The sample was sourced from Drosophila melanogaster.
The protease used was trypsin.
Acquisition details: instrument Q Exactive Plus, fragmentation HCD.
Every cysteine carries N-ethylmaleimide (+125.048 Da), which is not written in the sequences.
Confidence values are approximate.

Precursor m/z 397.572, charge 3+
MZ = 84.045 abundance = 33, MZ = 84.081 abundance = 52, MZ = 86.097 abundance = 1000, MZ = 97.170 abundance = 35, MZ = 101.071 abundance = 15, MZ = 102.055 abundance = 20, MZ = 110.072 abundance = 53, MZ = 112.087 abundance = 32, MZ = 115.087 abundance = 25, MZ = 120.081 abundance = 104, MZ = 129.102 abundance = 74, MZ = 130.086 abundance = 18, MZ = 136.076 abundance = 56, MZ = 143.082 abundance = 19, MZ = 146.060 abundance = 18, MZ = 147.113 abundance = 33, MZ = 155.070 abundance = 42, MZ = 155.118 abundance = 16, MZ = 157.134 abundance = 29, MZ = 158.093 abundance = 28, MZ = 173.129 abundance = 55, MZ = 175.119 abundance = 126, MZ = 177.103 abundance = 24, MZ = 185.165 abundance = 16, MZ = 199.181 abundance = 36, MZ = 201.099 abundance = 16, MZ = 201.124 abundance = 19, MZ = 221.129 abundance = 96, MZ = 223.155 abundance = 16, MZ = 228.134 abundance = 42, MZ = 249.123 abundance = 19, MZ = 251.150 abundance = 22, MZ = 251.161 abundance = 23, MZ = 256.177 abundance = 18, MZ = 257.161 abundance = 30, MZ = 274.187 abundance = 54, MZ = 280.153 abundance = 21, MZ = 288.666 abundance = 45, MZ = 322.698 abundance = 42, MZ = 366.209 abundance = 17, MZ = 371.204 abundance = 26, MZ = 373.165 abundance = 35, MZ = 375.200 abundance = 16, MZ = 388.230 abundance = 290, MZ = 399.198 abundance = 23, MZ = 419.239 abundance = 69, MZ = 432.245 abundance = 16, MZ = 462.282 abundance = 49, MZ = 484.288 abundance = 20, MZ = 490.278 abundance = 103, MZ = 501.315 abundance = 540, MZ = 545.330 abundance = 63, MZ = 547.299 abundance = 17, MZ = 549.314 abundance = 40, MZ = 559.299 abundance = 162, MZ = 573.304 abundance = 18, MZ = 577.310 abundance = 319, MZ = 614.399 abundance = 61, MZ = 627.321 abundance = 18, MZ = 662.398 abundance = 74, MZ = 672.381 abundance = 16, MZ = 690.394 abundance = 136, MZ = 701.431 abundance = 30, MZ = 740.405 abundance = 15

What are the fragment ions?
ion	m/z
immonium L/I	86.097
y4	501.315
b5	577.310
y3	388.230
b5-18	559.299
b6	690.394
y1	175.119
b2-17^2+	120.081
b4	490.278
a6	662.398
b3	419.239
y5	614.399
immonium Y	136.076
internal SI-28	173.129
y2	274.187
a4	462.282
internal LN	228.134
a5	549.314
immonium R-17	112.087
y6	701.431
y2-17	257.161
y1-17	158.093
y3-17	371.204
y4^2+	251.161
b5-18^2+	280.153
y4-17	484.288
internal SI	201.124
b2	256.177
b6-18	672.381

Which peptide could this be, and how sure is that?
RVYASILNVR
P(correct): 99%

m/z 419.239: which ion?
m/z 419.239 is assigned as b3, that is, the first 3 residues (RVY), charge 1+.

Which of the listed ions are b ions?
b2, b3, b4, b5 and b6.